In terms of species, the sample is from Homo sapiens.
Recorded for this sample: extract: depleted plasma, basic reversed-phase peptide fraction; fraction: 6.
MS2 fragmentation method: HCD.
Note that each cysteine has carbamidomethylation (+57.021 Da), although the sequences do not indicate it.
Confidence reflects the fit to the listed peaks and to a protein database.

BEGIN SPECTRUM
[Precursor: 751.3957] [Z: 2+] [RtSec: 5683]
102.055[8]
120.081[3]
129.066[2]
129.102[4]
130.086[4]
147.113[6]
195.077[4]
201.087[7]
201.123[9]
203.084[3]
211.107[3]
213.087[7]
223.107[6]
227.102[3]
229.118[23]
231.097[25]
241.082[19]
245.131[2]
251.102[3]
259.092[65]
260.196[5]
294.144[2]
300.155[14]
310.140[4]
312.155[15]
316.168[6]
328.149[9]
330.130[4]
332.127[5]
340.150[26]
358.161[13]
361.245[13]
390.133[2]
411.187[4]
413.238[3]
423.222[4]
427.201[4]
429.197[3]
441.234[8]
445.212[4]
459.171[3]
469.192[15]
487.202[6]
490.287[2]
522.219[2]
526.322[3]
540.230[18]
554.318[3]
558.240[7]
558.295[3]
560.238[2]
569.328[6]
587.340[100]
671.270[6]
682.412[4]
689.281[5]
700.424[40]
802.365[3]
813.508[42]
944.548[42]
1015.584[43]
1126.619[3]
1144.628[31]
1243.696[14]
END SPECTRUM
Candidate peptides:
#1 EEVEAMLLPETLK (prob. 99%)
Mods: none
Chemical formula: C66H112N14O23S
Theoretical neutral mass: 1500.7745 Da
Precursor mass error: +1.5 ppm
Intensity explained: 90%
Organism: Homo sapiens
Identified fragments:
a1+: 102.055
y1-H2O+: 129.102
y1-NH3+: 130.086
y1+: 147.113
internal EA: 201.087
internal EV-CO: 201.123
internal AM: 203.084
internal EV-H2O: 211.107
internal PE: 227.102
internal EV: 229.118
a2+: 231.097
b2-H2O+: 241.082
internal ML: 245.131
b2+: 259.092
y2+: 260.196
internal VEA: 300.155
internal PET-H2O: 310.140
internal AML: 316.168
internal PET: 328.149
internal EAM: 332.127
b3-H2O+: 340.150
b3+: 358.161
y3+: 361.245
internal EVEA: 429.197
internal LPET: 441.234
internal EAML: 445.212
b4-H2O+: 469.192
b4+: 487.202
y4+: 490.287
b5-H2O+: 540.230
b5+: 558.240
y5-H2O+: 569.328
y5+: 587.340
b6-H2O+: 671.270
y6-H2O+: 682.412
b6+: 689.281
y6+: 700.424
b7+: 802.365
y7+: 813.508
y8+: 944.548
y9+: 1015.584
y10-H2O+: 1126.619
y10+: 1144.628
y11+: 1243.696